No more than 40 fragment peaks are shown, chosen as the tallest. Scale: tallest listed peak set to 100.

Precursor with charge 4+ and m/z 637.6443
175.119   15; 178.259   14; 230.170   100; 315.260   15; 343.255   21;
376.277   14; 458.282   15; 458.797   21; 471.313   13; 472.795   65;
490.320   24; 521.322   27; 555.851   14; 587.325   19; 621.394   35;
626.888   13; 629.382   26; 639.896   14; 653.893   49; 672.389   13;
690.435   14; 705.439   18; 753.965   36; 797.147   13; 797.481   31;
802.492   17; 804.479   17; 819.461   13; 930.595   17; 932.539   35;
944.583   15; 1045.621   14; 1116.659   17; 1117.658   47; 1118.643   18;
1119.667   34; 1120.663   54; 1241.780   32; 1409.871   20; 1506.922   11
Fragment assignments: [(175.12, "y1 +R"), (930.60, "y6"), (1241.78, "y9 +PTI"), (621.39, "y9++"), (1409.87, "y11 +PA"), (705.44, "y11++"), (1506.92, "y12 +P"), (753.97, "y12++"), (802.49, "y13++ +P"), (458.28, "b2 +[TMT6plex]-VE"), (587.33, "b3 +E"), (944.58, "b4 +K[TMT6plex]"), (472.80, "b4++"), (521.32, "b5++ +P"), (653.89, "b8++ +PPA"), (230.17, "cleaved tag")]
Putative peptide: [TMT6plex]-VEEK[TMT6plex]PPPAPTITTK[TMT6plex]PVR
Confidence: almost certain
Modifications: a TMT 6/10/11-plex tag on the N-terminus, a TMT 6/10/11-plex tag on K4 and a TMT 6/10/11-plex tag on K14
Formula: C108[13C]12H202N25[15N]3O31
Calculated mass: 2546.5404 Da
Matched intensity: 49%
Cleavages seen: 8 of 16

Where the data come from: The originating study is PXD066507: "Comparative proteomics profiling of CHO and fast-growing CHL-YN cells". This one is from Cricetulus griseus. The sample: tmt channels: CHO-K1-IgG cells, CHL-YN-IgG cells, lung tissue (triplicates); fraction: 12. The protease here was trypsin. These are HCD spectra acquired on Orbitrap Fusion Lumos.